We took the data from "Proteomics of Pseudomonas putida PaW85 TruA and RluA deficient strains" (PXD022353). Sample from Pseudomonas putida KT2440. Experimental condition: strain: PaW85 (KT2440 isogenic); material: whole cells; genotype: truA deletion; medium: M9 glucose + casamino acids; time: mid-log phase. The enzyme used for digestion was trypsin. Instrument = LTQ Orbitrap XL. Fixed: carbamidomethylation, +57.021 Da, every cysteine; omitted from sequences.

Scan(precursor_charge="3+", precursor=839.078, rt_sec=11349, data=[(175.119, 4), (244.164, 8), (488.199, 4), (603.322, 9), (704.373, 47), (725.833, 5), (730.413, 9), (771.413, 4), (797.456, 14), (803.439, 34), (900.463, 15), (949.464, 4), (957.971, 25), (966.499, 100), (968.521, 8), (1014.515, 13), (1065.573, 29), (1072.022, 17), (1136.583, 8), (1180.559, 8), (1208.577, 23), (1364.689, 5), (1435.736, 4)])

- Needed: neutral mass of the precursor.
  2514.212 Da, found by subtracting 1.00728 from the m/z and multiplying the difference by 3.

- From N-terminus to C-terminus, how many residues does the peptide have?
  23 residues.

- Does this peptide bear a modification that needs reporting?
  No modifications to list.

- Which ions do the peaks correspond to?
  175.119 (y(1)+), 488.199 (b(5)+), 603.322 (y(4)+), 704.373 (y(5)+), 725.833 (b(15)++), 803.439 (y(6)+), 900.463 (y(16)++), 949.464 (y(7)-NH3+), 957.971 (y(17)++), 966.499 (y(7)+), 1014.515 (y(18)++), 1065.573 (y(8)+), 1072.022 (y(19)++), 1208.577 (y(22)++), 1364.689 (y(11)+), 1435.736 (y(12)+)

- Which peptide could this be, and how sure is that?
  VGSEDIDGLGHANNAVYVTWLER (firm)

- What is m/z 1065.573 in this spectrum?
  Ion y(8)+ is the peak at m/z 1065.573: the last 8 residues (VYVTWLER), charge 1+.

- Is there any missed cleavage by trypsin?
  It has none.

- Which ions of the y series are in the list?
  y1, y4, y5, y6, y7, y8, y11, y12, y16, y17, y18, y19 and y22.

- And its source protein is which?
  Acyl-CoA thioesterase (PP_1980, Q88LF3), residues 15 to 37.